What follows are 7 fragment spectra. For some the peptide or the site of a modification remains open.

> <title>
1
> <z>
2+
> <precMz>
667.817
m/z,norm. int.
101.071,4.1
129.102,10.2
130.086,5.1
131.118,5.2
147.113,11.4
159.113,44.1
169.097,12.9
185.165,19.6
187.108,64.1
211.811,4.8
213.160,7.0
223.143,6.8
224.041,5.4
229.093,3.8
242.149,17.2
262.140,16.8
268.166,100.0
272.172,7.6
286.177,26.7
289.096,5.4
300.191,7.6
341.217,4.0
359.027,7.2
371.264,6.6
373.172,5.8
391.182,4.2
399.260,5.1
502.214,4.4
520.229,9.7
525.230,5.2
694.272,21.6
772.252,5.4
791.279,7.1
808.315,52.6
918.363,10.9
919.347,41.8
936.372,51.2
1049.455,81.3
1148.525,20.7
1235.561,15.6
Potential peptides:
1. VSVLQNC[+71.0371]EEDK - 90%
Protein's organism: Bacillus subtilis; Observed mass: 1333.619 Da
Interpreted peaks: 268.166 (b3-H2O), 1049.455 (y8), 187.108 (b2), 808.315 (y6), 936.372 (y7), 159.113 (a2), 919.347 (y7-NH3), 286.177 (b3), 694.272 (y5), 1148.525 (y9), 185.165 (int(VL-CO)), 242.149 (int(LQ)), 262.140 (y2), 1235.561 (y10), 169.097 (b2-H2O), 147.113 (y1), 918.363 (y7-H2O), 129.102 (y1-H2O), 520.229 (y4), 300.191 (int(SVL)), 213.160 (int(VL)), 371.264 (a4), 373.172 (y3-H2O), 289.096 (int(NC[+71.0371])), 525.230 (y8^2), 399.260 (b4), 130.086 (y1-NH3), 502.214 (y4-H2O), 391.182 (y3), 101.071 (imm. Q), 341.217 (int(VLQ))

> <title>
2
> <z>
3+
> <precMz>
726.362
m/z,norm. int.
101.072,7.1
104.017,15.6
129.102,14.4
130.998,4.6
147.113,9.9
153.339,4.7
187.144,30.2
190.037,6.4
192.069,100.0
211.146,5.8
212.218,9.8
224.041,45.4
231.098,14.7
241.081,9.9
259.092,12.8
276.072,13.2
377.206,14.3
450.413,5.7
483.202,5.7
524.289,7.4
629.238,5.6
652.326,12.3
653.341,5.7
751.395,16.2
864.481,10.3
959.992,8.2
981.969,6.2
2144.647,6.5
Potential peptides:
1. EEIEVRNEADQLVFQTEK - 90%
Calculated monoisotopic mass: 2176.0648 Da; Bonds covered: 6 of 17; Protein's organism: Bacillus subtilis; Observed mass: 2176.064 Da
Interpreted peaks: 751.395 (y6), 231.098 (a2), 129.102 (y1-H2O), 377.206 (y3), 259.092 (b2), 652.326 (y5), 864.481 (y7), 147.113 (y1), 241.081 (b2-H2O), 959.992 (y16^2), 101.072 (imm. Q), 483.202 (b4-H2O)

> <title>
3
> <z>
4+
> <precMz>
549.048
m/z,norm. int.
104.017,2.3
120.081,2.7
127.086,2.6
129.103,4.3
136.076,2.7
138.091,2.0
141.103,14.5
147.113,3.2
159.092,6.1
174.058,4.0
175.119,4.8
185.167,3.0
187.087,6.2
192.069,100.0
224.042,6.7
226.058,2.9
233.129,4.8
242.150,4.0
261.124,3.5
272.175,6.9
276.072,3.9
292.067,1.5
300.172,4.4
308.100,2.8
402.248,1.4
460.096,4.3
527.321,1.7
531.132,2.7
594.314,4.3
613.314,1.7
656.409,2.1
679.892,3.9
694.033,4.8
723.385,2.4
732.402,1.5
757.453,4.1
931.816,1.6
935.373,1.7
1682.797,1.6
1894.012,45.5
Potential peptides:
1. LWITRINAAARMNGLSYSR - 90%
Calculated monoisotopic mass: 2192.1637 Da; Bonds covered: 5 of 18; Protein's organism: Bacillus subtilis; Observed mass: 2192.163 Da
Interpreted peaks: 1894.012 (y17), 272.175 (a2), 159.092 (imm. W), 175.119 (y1), 694.033 (y18^3), 300.172 (b2), 594.314 (y16^3), 136.076 (imm. Y), 613.314 (y11^2)

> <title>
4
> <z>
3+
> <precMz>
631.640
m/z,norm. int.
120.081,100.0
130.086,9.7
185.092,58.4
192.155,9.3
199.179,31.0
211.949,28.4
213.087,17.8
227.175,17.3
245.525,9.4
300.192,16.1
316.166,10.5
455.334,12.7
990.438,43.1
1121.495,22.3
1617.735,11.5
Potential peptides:
1. DPFSVLIMGVDERDGDK - 60%
2. other - 40%
Observed mass: 1891.898 Da
Interpreted peaks: 120.081 (imm. F), 185.092 (a2), 990.438 (y9), 199.179 (int(LI-CO)), 1121.495 (y10), 213.087 (b2), 227.175 (int(LI)), 300.192 (int(SVL)), 130.086 (y1-NH3)

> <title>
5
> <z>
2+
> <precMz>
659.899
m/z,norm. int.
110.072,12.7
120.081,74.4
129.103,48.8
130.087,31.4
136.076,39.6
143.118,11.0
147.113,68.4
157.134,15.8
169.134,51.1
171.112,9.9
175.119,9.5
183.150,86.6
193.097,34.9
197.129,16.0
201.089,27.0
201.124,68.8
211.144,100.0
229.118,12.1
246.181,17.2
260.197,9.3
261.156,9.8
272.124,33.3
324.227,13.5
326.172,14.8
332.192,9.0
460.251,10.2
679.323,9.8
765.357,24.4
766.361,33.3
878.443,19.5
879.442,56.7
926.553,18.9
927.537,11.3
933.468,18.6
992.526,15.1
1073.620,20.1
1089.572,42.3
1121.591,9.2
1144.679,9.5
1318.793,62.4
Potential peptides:
1. IIREMLLGFVK - 90%
Calculated monoisotopic mass: 1317.7843 Da; Bonds covered: 3 of 10; Protein's organism: Bacillus subtilis; Observed mass: 1317.783 Da
Interpreted peaks: 120.081 (imm. F), 147.113 (y1), 1318.793 (prec), 129.103 (y1-H2O), 130.087 (y1-NH3), 1073.620 (b9), 926.553 (b8), 246.181 (y2), 460.251 (y8-NH3^2)

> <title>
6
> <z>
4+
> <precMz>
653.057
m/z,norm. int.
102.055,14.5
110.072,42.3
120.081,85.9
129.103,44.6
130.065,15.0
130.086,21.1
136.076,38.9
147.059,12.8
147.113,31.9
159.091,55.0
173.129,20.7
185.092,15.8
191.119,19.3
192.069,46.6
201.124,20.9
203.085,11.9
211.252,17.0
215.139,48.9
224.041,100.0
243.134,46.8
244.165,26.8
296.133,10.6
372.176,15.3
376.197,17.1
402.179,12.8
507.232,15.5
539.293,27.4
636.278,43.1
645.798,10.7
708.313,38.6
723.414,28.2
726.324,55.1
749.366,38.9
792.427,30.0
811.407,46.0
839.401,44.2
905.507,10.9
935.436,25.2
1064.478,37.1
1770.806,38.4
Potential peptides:
1. DRFGYSIPSESTGEC[+71.0371]WAISAHPK - 90%
Protein's organism: Bacillus subtilis; Observed mass: 2608.199 Da
Interpreted peaks: 120.081 (imm. F), 726.324 (b6), 159.091 (imm. W), 811.407 (a7), 129.103 (y1-H2O), 839.401 (b7), 110.072 (imm. H), 136.076 (imm. Y), 708.313 (b6-H2O), 1770.806 (y16), 147.113 (y1), 723.414 (y7), 539.293 (y5), 244.165 (y2), 130.086 (y1-NH3), 201.124 (int(SI)), 173.129 (int(SI-CO)), 191.119 (y3^2), 185.092 (int(PS)), 102.055 (imm. E), 402.179 (b3-NH3), 296.133 (int(SAH))

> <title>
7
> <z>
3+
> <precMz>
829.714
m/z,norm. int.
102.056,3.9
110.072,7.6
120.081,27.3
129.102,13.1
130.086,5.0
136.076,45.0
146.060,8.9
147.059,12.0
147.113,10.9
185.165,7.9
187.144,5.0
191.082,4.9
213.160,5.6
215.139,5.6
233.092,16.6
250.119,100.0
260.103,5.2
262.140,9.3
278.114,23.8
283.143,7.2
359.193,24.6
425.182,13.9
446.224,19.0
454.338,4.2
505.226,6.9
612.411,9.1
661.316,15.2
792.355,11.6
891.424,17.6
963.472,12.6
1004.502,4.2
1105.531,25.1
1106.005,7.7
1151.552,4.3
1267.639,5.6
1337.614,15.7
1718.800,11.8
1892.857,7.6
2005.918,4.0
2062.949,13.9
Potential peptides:
1. NYFGLC[+71.0371]PFHGESTPSFSVSPDK - 90%
Protein's organism: Bacillus subtilis; Observed mass: 2486.120 Da
Interpreted peaks: 250.119 (a2), 136.076 (imm. Y), 120.081 (imm. F), 359.193 (y3), 278.114 (b2), 446.224 (y4), 1337.614 (y13), 425.182 (b3), 2062.949 (y19), 129.102 (y1-H2O), 963.472 (y9), 1718.800 (y16), 147.113 (y1), 262.140 (y2), 110.072 (imm. H), 1892.857 (y17), 260.103 (b2-H2O), 130.086 (y1-NH3), 1151.552 (y11), 2005.918 (y18), 102.056 (imm. E)

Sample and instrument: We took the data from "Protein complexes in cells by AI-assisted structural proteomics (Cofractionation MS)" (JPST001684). The sample was sourced from Bacillus subtilis subsp. subtilis str. 168. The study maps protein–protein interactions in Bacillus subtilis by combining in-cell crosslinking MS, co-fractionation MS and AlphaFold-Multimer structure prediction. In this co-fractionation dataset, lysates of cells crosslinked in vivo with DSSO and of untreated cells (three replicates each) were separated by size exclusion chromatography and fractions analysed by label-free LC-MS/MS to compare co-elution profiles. Proteolysis: trypsin. Note that the instrument was Q Exactive.